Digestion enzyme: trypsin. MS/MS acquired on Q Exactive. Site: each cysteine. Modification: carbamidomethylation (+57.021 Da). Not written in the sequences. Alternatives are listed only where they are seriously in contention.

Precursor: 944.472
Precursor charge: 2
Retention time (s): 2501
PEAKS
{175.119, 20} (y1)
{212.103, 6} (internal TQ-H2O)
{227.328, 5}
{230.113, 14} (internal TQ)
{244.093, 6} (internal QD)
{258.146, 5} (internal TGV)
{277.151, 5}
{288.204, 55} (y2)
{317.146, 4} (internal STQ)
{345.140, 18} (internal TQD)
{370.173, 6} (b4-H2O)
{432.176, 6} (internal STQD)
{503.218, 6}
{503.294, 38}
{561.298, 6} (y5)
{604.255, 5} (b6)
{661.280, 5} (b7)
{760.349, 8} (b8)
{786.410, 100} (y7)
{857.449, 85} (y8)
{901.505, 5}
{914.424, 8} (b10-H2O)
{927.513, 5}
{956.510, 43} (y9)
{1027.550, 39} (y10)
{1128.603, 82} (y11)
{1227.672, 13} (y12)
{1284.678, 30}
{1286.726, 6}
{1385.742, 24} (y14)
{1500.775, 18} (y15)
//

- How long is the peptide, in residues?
  19 residues in total.

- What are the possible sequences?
  ASTQDTGVTAVAPQGTDIR (prob. 0.99)

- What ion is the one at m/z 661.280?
  m/z 661.280 is assigned as b7, that is, the first 7 residues (ASTQDTG), charge 1+.